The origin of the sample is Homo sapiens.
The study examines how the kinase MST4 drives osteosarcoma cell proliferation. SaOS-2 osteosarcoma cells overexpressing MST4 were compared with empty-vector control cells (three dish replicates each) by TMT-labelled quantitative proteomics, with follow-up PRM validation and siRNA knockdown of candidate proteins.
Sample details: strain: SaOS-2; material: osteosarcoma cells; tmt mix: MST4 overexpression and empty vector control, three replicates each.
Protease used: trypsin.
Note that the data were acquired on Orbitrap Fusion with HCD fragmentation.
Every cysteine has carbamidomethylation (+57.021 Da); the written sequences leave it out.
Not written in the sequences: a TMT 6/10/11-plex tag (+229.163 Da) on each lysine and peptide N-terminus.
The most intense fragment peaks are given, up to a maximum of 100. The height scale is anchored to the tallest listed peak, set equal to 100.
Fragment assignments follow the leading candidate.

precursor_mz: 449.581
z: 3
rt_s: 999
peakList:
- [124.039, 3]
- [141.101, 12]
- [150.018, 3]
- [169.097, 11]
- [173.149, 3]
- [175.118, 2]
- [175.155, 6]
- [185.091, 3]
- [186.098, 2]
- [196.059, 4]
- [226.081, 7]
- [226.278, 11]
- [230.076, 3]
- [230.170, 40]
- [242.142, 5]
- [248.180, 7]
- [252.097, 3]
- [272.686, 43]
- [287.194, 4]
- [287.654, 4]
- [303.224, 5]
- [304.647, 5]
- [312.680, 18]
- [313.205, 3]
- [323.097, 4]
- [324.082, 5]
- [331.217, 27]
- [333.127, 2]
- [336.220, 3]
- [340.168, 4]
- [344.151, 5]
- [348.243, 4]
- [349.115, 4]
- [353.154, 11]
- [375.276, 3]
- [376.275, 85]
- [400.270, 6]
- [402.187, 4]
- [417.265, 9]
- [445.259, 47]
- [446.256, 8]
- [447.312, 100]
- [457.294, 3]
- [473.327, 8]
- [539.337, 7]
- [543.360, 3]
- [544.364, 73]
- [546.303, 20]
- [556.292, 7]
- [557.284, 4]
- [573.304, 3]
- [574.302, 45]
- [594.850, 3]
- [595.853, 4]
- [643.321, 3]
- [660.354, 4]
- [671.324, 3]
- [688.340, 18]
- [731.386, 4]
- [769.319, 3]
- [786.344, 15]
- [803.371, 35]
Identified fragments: [(376.275, "y1"), (447.312, "y2"), (544.364, "y3"), (272.686, "y3++"), (331.217, "b1"), (445.259, "b2"), (574.302, "b3"), (688.340, "b4"), (803.371, "b5"), (556.292, "b3-H2O"), (671.324, "b4-NH3"), (786.344, "b5-NH3"), (303.224, "a1"), (417.265, "a2"), (546.303, "a3"), (141.101, "int. PA-CO"), (169.097, "int. PA"), (230.076, "int. ND"), (230.170, "intact tag")]
Leading candidate: TNENDPAK [confident]
Modifications: only the fixed ones
Share of listed intensity explained: 75%
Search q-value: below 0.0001
Protein: Small ribosomal subunit protein mS29 (DAP3, P51398)
Organism: Homo sapiens
Stretches of unproven order: none